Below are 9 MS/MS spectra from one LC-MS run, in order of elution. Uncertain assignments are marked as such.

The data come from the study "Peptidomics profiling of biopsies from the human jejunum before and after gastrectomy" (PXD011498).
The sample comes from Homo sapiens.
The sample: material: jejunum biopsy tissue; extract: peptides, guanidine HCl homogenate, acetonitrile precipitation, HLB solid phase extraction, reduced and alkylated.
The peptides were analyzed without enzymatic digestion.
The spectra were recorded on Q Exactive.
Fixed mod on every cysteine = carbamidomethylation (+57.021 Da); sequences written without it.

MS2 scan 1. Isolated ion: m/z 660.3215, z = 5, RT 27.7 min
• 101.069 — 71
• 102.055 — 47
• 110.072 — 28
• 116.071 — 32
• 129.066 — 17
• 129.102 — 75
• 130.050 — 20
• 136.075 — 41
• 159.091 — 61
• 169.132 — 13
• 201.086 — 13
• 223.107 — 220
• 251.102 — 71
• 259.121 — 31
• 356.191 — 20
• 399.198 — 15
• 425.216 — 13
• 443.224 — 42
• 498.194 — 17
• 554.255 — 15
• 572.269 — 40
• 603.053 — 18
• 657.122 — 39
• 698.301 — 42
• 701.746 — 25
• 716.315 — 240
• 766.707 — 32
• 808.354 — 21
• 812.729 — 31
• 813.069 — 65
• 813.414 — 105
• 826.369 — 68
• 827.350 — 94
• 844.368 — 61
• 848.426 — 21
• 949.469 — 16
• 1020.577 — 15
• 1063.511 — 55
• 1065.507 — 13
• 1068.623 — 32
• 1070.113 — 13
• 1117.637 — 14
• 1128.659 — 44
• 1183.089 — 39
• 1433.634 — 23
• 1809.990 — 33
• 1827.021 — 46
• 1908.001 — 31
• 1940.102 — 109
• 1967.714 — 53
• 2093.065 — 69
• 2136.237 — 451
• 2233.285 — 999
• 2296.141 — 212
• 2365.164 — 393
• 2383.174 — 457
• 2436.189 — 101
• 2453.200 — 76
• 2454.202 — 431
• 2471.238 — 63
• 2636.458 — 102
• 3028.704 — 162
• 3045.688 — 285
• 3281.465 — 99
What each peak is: no assignments
Candidate: unassigned
Measured neutral mass: 3296.571 Da

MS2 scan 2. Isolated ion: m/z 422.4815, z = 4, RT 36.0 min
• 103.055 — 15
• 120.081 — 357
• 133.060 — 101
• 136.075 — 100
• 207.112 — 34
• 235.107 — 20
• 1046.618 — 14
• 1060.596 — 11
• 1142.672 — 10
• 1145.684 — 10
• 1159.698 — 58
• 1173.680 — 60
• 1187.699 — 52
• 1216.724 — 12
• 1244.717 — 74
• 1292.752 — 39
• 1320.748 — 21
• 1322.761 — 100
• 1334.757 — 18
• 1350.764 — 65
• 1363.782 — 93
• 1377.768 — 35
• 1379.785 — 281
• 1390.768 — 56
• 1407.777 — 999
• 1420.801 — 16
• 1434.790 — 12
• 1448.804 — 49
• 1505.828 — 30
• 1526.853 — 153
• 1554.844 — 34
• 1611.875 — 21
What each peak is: y2 +GG 133.060, b2 +YA 235.107, b10 1187.699, b11 +Y 1350.764, b12 +G 1407.777, b13 +F 1554.844, b14 +G 1611.875, y13-H2O 1434.790, y14-H2O 1505.828, b12-NH3 1390.768, a2 207.112, a10 1159.698, a11 1322.761, a12 1379.785, a13 1526.853, Imm-F 120.081, Imm-Y 136.075
Candidate: YALKRQGRTLYGFGG
Est. probability: 0.90
Formula: C77H119N23O20
Intensity explained: 84%
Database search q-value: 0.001
From protein: Histone H4 (H4C1, P62805)
Measured neutral mass: 1685.897 Da

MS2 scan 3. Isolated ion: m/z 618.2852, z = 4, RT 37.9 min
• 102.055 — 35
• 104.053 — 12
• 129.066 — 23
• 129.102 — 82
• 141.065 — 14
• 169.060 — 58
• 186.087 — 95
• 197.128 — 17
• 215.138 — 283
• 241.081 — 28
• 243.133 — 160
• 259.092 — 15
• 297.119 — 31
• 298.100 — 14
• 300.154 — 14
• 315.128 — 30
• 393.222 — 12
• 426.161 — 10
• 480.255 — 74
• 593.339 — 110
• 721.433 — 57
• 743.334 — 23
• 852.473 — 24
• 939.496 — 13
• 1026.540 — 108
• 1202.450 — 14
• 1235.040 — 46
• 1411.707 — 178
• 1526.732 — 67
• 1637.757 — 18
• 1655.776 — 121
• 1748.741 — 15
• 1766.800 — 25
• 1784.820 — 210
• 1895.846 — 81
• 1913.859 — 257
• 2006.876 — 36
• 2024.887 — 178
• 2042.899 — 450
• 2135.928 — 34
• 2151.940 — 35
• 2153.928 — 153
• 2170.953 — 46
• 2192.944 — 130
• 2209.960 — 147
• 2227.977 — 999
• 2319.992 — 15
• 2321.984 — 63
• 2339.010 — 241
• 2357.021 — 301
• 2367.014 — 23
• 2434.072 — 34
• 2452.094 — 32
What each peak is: y3 +FRA 393.222, y4 +S 480.255, y5 +L 593.339, y6 +K 721.433, y7 +M 852.473, y8 +S 939.496, y9 +S 1026.540, y12 +NRD 1411.707, y13 +D 1526.732, y14 +E 1655.776, y15 +E 1784.820, y16 +E 1913.859, y17 +E 2042.899, y18 +Q 2170.953, y19 +G 2227.977, y19+++ 743.334, y20 +E 2357.021, b2 +LE 243.133, b3 +G 300.154, y14-H2O 1637.757, y15-H2O 1766.800, y16-H2O 1895.846, y17-H2O 2024.887, y18-NH3 2153.928, y19-H2O 2209.960, y20-H2O 2339.010, a2 215.138, internal GQ 186.087, internal EE-H2O 241.081, internal EE 259.092, internal EGQ-H2O 297.119, internal EGQ 315.128, Imm-E 102.055, Imm-M 104.053
Candidate: LEGQEEEEDNRDSSMKLSFRA
Est. probability: 0.99
Formula: C100H160N30O41S
Intensity explained: 87%
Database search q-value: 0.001
From protein: Chromogranin-A (CHGA, P10645)
Measured neutral mass: 2469.112 Da

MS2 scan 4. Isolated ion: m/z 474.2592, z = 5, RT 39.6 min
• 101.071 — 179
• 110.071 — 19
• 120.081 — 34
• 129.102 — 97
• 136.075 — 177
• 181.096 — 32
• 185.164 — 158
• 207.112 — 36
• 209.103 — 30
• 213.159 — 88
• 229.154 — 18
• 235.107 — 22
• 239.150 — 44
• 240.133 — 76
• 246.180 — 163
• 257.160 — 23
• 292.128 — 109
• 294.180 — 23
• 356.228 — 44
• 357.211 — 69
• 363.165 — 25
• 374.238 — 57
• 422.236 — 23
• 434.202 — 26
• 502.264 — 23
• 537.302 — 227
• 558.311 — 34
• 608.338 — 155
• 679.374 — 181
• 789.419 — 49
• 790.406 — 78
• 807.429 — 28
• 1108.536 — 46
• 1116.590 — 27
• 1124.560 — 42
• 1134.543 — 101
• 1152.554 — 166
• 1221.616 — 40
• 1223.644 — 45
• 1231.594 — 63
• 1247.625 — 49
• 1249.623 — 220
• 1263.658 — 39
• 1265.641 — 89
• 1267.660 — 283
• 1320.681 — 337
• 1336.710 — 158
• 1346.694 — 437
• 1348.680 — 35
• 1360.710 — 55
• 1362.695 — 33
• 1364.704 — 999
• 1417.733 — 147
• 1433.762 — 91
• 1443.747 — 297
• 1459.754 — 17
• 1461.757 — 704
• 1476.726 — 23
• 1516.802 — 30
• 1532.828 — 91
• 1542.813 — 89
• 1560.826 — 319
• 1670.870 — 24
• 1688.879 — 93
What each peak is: y2 +KV 246.180, y3 +Q 374.238, y4 +Y 537.302, y5 +A 608.338, y6 +A 679.374, y7 +Q 807.429, b2 +VL 213.159, b5 +AHH 558.311, b11 1267.660, b12 +P 1364.704, b13 +P 1461.757, b14 +V 1560.826, b15 +Q 1688.879, y2-NH3 229.154, y3-H2O 356.228, y3-NH3 357.211, y7-NH3 790.406, y13-H2O 1459.754, b12-H2O 1346.694, b13-H2O 1443.747, b14-H2O 1542.813, b15-H2O 1670.870, b20-H2O++ 1116.590, a2 185.164, a12 1336.710, a13 1433.762, a14 1532.828, internal AY-CO 207.112, internal AH 209.103, internal AY 235.107, internal QK 257.160, internal YQ 292.128, internal PPV 294.180, internal AYQ 363.165, internal PPVQ 422.236, internal QAAY 434.202, Imm-Q 101.071, Imm-H 110.071, Imm-F 120.081, Imm-Y 136.075
Candidate: VLAHHFGKEFTPPVQAAYQKV
Est. probability: 0.99
Formula: C112H167N29O28
Intensity explained: 75%
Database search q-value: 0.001
From protein: Hemoglobin subunit beta (HBB, P68871)
Measured neutral mass: 2366.260 Da

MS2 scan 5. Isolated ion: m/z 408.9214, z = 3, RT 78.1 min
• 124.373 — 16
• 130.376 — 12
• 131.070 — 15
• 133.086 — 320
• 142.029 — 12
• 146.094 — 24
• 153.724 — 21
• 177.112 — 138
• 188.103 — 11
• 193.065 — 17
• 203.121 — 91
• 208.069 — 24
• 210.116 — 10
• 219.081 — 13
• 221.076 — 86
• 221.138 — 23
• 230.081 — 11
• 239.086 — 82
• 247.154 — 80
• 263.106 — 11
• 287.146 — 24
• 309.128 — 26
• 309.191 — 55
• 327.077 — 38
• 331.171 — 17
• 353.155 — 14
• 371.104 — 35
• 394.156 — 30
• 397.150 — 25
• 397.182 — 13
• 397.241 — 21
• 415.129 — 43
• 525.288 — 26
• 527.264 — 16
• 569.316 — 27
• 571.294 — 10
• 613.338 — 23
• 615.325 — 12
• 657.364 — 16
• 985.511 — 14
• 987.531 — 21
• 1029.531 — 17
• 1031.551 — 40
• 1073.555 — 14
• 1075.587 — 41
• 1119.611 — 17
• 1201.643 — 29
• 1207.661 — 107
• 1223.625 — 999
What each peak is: no assignments
Candidate: not identified
Measured neutral mass: 1223.742 Da

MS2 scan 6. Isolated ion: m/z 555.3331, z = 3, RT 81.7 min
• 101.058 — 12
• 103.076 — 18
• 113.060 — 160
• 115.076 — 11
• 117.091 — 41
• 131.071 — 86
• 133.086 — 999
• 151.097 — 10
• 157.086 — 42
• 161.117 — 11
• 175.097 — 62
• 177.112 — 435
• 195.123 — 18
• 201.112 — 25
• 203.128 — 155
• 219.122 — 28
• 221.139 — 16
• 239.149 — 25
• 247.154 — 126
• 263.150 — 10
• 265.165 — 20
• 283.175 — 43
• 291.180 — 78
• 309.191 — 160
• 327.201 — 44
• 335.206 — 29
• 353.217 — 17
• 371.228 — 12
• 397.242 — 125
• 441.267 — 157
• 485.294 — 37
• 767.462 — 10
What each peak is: no assignments
Candidate: unknown
Measured neutral mass: 1662.977 Da

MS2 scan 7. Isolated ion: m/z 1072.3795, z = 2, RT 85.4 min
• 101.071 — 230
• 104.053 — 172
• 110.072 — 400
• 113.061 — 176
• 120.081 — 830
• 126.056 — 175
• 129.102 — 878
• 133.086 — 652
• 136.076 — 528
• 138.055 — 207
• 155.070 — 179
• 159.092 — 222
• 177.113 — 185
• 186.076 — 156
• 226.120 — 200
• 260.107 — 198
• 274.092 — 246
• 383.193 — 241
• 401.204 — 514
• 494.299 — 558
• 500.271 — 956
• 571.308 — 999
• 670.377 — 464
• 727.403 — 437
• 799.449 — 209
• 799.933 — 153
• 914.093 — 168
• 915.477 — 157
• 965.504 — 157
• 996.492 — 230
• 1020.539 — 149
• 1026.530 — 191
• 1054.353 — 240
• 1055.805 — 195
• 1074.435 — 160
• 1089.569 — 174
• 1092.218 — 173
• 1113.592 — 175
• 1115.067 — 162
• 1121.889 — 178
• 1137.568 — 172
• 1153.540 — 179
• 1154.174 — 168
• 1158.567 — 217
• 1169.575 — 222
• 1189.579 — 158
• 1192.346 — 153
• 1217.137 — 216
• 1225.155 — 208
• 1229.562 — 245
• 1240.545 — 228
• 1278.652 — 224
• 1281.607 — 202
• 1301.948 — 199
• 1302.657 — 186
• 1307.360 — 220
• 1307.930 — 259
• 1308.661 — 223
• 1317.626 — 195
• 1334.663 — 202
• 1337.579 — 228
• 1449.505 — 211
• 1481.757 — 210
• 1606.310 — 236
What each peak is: no assignments
Candidate: not identified
Measured neutral mass: 2142.744 Da

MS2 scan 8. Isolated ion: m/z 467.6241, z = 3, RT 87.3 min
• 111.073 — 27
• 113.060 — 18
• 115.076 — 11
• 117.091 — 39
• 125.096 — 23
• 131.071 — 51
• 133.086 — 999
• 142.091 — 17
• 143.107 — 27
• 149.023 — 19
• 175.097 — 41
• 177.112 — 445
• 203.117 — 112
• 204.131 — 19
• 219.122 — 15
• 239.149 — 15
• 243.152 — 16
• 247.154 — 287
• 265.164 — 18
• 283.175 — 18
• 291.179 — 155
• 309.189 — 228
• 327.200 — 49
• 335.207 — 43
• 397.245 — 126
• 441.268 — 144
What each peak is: no assignments
Candidate: unknown
Measured neutral mass: 1399.850 Da

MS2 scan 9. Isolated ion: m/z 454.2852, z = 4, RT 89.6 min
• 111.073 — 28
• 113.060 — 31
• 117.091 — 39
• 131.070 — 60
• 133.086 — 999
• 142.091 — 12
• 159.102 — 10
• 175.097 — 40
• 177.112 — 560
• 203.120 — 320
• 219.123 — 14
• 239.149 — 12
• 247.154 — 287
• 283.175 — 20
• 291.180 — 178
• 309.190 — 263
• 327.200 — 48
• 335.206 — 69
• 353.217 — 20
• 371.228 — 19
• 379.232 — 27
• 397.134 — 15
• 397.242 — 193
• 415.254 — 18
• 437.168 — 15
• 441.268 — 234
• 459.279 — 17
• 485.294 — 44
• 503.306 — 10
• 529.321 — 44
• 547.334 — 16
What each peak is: no assignments
Candidate: no reliable match
Measured neutral mass: 1813.112 Da